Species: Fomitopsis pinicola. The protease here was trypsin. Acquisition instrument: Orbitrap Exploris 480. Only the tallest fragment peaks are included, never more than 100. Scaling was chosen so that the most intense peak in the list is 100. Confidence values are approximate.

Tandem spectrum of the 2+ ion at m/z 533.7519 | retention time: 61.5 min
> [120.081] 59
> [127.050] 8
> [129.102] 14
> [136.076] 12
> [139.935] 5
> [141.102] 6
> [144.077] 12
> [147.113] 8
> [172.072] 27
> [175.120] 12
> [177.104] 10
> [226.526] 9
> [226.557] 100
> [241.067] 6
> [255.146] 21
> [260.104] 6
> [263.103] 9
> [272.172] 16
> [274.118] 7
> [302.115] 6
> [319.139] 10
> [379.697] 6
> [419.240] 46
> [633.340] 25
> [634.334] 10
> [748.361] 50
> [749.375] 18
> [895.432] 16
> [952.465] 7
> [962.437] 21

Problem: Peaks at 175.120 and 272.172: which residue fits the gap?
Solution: They sit 97.052 apart, and that matches proline (P) (residue mass 97.053).

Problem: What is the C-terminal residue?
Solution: The residue is arginine (R).

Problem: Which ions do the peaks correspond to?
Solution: 120.081 immonium F; 144.077 a2+; 172.072 b2+; 175.120 y1+; 255.146 y2-NH3+; 263.103 int(FD); 272.172 y2+; 302.115 b3-NH3+; 319.139 b3+; 419.240 y3+; 633.340 y5+; 748.361 y6+; 895.432 y7+; 952.465 y8+

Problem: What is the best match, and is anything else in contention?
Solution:
  NGFDVDFPR: 99%

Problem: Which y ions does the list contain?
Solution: y1, y2, y3, y5, y6, y7 and y8.

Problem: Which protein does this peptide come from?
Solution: glutamine--fructose-6-phosphate transaminase (isomerizing) (DAEQUDRAFT_763361, A0A165SEB3, Daedalea quercina), residues 672 to 680; it is shared, with other genes numbering 1.

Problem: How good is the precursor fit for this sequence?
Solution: With a calculated m/z of 533.7513, the error comes to +1.2 ppm.